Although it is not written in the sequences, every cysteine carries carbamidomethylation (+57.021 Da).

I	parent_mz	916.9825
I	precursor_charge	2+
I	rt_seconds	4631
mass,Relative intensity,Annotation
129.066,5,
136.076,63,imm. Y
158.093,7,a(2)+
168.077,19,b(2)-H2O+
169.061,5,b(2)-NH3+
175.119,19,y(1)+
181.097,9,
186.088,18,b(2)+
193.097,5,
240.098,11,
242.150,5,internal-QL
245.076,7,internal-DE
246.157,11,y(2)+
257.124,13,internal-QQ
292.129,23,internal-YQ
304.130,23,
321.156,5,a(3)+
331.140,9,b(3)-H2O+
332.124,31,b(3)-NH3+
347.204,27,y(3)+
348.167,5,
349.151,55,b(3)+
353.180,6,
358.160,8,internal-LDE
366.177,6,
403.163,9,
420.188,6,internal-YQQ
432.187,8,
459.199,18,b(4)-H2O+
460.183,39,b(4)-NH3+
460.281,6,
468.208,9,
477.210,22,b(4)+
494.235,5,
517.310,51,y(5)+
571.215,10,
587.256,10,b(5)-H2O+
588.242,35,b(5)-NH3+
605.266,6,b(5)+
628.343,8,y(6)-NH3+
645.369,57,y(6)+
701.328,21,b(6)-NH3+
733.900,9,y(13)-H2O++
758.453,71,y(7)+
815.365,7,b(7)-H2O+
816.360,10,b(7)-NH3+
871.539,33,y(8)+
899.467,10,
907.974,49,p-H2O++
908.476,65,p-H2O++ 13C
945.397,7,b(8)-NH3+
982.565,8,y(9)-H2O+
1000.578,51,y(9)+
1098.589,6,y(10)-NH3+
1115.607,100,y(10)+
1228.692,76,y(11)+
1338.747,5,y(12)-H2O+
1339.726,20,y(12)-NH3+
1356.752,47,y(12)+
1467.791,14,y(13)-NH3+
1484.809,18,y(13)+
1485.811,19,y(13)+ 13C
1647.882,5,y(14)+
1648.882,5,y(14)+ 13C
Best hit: QGYQQLDEIIQGLTAR, probability 0.99
Precursor error: +4.2 ppm; Share of listed intensity explained: 91%; Backbone bonds with an ion: 13 of 15; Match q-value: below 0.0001; Precursor neutral mass: 1831.950 Da; Order taken from the database: Q1-G2, G12-L13

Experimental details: Digestion was done with trypsin. Peptide fragmentation: HCD.